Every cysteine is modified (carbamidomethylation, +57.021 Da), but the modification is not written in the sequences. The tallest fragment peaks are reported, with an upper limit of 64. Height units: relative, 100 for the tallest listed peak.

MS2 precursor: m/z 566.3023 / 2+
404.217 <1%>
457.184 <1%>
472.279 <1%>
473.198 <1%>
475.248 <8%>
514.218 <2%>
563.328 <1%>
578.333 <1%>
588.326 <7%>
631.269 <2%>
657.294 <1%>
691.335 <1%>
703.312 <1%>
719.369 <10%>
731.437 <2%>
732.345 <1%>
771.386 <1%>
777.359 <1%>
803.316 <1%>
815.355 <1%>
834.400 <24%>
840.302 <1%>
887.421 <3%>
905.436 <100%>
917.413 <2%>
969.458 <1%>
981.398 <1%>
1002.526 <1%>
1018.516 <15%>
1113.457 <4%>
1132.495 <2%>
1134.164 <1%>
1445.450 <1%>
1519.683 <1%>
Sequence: IIADMIAEAGK
Certainty: 99%
Precursor error: -9.3 ppm
Matched intensity: 82%
Species: Periconia digitata
Observed mass: 1130.590 Da
Stretches of unproven order: E8-K11
Interpreted peaks: {"y_4": 404.217, "y_5": 475.248, "y_6": 588.326, "y_7": 719.369, "y_8": 834.400, "y_9-18": 887.421, "y_9": 905.436, "y_10": 1018.516}

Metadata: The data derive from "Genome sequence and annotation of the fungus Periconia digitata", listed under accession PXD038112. Species: Periconia digitata. Conditions of this sample: strain: Y3 (CNCM I-4278); material: mycelium. The protease here was trypsin. Spectrometer: timsTOF Pro.